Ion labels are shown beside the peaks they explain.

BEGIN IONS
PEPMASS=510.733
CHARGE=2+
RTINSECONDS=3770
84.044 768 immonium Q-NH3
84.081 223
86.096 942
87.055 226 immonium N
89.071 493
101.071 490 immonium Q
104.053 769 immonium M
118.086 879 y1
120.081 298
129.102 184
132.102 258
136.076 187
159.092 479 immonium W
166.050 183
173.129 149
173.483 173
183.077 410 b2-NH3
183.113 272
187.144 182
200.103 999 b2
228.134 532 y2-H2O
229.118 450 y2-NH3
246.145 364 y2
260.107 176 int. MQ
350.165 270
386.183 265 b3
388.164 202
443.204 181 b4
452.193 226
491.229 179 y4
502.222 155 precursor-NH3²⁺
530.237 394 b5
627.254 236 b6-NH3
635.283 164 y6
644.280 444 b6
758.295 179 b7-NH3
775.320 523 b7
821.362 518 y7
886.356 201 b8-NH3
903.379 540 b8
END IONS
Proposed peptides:
- AQWGSNMQV: very high
Mods: none
Molecular formula: C43H65N13O14S
Monoisotopic mass: 1019.4495 Da
Bond coverage: 7 of 8
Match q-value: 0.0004
Protein: Microtubule-associated protein 1B (MAP1B, P46821)
Position in protein: 2410-2418
Organism: Homo sapiens
Neutral mass: 1019.451 Da
Residues the ladder does not order: A1-Q2

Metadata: Sample source (organism): Homo sapiens. Recorded for this sample: run type: fraction series; strain: SK-N-MC expressing HLA-A*02:01; material: cells; health: Ewing sarcoma; treatment: interferon gamma; dose: 100 IU/mL; time: 24 h; extract: HLA class I peptides (bb7.2 immunoprecipitation); fraction: 7. Peptides analyzed as is, no protease digest. MS instrument: Orbitrap Fusion | fragmentation: HCD.